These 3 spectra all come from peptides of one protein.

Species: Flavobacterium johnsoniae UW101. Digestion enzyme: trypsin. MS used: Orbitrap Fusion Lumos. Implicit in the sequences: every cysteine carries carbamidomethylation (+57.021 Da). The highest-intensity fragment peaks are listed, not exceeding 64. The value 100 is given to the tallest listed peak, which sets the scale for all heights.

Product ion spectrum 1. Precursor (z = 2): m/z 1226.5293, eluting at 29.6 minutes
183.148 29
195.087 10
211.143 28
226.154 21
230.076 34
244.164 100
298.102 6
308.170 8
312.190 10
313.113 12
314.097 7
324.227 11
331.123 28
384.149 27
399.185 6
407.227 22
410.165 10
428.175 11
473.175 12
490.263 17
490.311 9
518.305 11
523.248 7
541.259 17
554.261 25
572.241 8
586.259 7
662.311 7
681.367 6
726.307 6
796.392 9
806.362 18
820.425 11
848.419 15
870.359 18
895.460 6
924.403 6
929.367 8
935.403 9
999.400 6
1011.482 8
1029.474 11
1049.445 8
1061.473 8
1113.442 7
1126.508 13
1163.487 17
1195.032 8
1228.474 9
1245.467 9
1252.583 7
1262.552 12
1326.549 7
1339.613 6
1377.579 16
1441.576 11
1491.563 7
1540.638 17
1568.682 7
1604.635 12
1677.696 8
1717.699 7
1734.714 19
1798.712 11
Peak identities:
  183.148 internal PI-CO
  195.087 internal GH
  211.143 internal PI
  226.154 y2-H2O
  230.076 b2
  244.164 y2
  308.170 internal IGH
  312.190 internal TPI
  313.113 b3-H2O
  314.097 b3-NH3
  324.227 internal PII
  331.123 b3
  407.227 y3
  410.165 b4-H2O
  428.175 b4
  473.175 internal GHYD
  490.263 y4-CH4SO
  518.305 internal PIIGH
  523.248 b5-H2O
  541.259 b5
  554.261 y4
  662.311 y6-CH4SO
  681.367 internal PIIGHY
  726.307 y6
  806.362 y8-CH4SO
  820.425 a8
  848.419 b8
  870.359 y8
  935.403 y9-CH4SO
  999.400 y9
  1011.482 b9
  1029.474 y19-CH4SO++
  1049.445 y10-CH4SO
  1061.473 y19++
  1113.442 y10
  1126.508 b10
  1163.487 y11-CH4SO
  1262.552 y12-CH4SO
  1326.549 y12
  1339.613 b12
  1377.579 y13-CH4SO
  1441.576 y13
  1540.638 y14-CH4SO
  1604.635 y14
  1677.696 y15-CH4SO
  1734.714 y16-CH4SO
  1798.712 y16
Likeliest peptide: NDTPIIGHYDVNNEGSGDM[Oxidation]YPK (99%)

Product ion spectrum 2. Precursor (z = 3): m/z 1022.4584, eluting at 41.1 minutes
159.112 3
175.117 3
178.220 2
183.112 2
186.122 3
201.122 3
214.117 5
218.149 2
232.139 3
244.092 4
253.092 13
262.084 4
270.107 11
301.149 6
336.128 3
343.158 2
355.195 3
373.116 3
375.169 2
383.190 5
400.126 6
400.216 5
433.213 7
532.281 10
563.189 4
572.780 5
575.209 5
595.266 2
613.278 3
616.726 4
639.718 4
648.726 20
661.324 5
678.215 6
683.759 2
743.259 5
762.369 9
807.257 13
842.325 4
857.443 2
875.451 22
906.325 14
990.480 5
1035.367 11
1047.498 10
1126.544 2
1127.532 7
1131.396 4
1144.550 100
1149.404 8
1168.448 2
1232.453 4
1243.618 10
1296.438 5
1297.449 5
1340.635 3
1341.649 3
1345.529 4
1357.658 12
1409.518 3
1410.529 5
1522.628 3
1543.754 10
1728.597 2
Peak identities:
  175.117 y1
  183.112 internal IS-H2O
  186.122 internal VN-CO
  201.122 internal IS
  214.117 internal VN
  232.139 y2
  244.092 internal EN
  253.092 b2
  262.084 internal NM[Oxidation]
  270.107 internal PGD
  301.149 internal SVN
  336.128 b3-CH4SO
  343.158 internal VEN
  375.169 internal NM[Oxidation]L
  383.190 internal PGDL
  400.126 b3
  400.216 internal SVNV
  433.213 y4
  532.281 y5
  563.189 b4
  572.780 y11++
  575.209 b9++
  613.278 internal PGDLTE
  639.718 b10-H2O++
  648.726 b10++
  661.324 y6
  678.215 b5
  743.259 b6-CH4SO
  762.369 y7
  807.257 b6
  842.325 b7-CH4SO
  857.443 y8-H2O
  875.451 y8
  906.325 b7
  990.480 y9
  1035.367 b8
  1047.498 y10
  1126.544 y11-H2O
  1127.532 y11-NH3
  1131.396 b9-H2O
  1144.550 y11
  1149.404 b9
  1232.453 b10-CH4SO
  1243.618 y12
  1296.438 b10
  1297.449 b10 isotope
  1340.635 y13-NH3
  1341.649 y13-NH3 isotope
  1345.529 b11-CH4SO
  1357.658 y13
  1409.518 b11
  1410.529 b11 isotope
  1543.754 y15
Likeliest peptide: DHM[Oxidation]YDEVENM[Oxidation]LISVNVPGDLTEVSNGR (99%)

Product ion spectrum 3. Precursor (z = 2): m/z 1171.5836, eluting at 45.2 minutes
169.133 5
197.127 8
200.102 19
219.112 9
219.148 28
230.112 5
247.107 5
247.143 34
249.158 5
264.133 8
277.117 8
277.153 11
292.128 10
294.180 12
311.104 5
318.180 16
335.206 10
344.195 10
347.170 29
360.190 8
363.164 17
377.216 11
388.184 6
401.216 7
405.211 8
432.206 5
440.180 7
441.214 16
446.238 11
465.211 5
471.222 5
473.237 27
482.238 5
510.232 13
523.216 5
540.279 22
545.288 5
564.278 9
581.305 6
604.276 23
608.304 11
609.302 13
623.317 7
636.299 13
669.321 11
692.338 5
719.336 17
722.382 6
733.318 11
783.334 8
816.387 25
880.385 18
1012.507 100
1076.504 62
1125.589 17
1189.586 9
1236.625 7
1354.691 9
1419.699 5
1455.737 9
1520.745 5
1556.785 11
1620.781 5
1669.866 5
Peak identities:
  219.148 a2
  247.143 b2
  277.153 y2-NH3
  294.180 y2
  318.180 b3
  344.195 internal PVF
  347.170 internal FAQ
  363.164 internal AQY
  377.216 y3-CH4SO
  405.211 internal QYL
  432.206 internal TTTQ
  440.180 internal FEY
  441.214 y3
  446.238 b4
  473.237 internal PVFE
  510.232 internal FAQY
  540.279 y4-CH4SO
  581.305 a5
  604.276 y4
  609.302 b5
  636.299 internal PVFEY
  669.321 y5-CH4SO
  722.382 b6
  733.318 y5
  783.334 internal PVFEYM[Oxidation]
  816.387 y6-CH4SO
  880.385 y6
  1012.507 y8-CH4SO
  1076.504 y8
  1125.589 y9-CH4SO
  1189.586 y9
  1354.691 y11-CH4SO
  1455.737 y12-CH4SO
  1556.785 y13-CH4SO
  1620.781 y13
  1669.866 y14-CH4SO
Likeliest peptide: VFAQYLTTTQIPVFEYM[Oxidation]FK (99%)

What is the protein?
Peptidase family M1, membrane alanine aminopeptidase (Fjoh_2867, A5FFZ0).

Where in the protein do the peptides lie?
DHMYDEVENMLISVNVPGDLTEVSNGR (177-203), NDTPIIGHYDVNNEGSGDMYPK (395-416), VFAQYLTTTQIPVFEYMFK (470-488).

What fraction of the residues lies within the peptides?
68 of 551 residues covered (12%).